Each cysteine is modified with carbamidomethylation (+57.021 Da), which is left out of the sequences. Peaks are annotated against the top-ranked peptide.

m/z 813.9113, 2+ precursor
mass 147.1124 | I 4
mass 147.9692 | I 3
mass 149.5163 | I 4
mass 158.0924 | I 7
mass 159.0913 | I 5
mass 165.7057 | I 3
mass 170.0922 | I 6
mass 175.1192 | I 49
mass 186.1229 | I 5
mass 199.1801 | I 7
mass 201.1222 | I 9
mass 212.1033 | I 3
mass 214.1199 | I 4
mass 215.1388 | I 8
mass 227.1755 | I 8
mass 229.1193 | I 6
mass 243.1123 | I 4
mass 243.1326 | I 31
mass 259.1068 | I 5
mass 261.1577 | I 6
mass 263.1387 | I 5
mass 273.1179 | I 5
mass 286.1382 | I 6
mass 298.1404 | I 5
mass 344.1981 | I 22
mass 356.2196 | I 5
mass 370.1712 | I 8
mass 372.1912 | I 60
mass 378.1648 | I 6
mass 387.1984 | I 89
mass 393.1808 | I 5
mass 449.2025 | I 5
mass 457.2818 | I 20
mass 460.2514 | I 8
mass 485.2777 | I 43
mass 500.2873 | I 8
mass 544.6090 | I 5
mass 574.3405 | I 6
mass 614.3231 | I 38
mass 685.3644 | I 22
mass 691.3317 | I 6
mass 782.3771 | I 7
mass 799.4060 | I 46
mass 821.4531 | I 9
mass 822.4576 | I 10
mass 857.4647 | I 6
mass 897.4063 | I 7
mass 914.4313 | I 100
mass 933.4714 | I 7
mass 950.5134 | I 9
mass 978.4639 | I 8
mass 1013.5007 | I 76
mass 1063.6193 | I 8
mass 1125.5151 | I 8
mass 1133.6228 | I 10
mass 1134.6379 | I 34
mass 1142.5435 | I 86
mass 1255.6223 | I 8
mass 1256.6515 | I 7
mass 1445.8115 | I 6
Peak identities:
175.12 y1 +R
387.20 y3 +PD
500.29 y4 +L
685.36 y6 +AN
799.41 y7 +N
914.43 y8 +D
1142.54 y10 +EV
1255.62 y11 +I
259.11 b2 +[-17.0265]-QF
372.19 b3 +I
485.28 b4 +I
614.32 b5 +E
1013.50 b9
158.09 y1-NH3
273.12 y2-NH3
370.17 y3-NH3
782.38 y7-NH3
897.41 y8-NH3
449.20 y8-NH3++
1125.52 y10-NH3
344.20 a3
457.28 a4
199.18 internal II-CO
201.12 internal EV-CO
215.14 internal IE-CO
227.18 internal II
229.12 internal EV
243.13 internal IE
261.16 internal FI
356.22 internal IIE
Best match: [-17.0265]-QFIIEVDNANLPDR [very strong, 99%]
Monoisotopic mass: 1625.8049 Da | Share of listed intensity explained: 79% | Bond coverage: 11 of 13 | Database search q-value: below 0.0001 | Precursor neutral mass: 1625.808 Da

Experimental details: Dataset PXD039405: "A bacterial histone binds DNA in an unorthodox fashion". Experimental condition: organism: Bdellovibrio bacteriovorus; material: cells; extract: whole cell extract; method: Q Exactive, HCD, 120 min gradient. The enzyme used for digestion was trypsin. Dissociation method: HCD.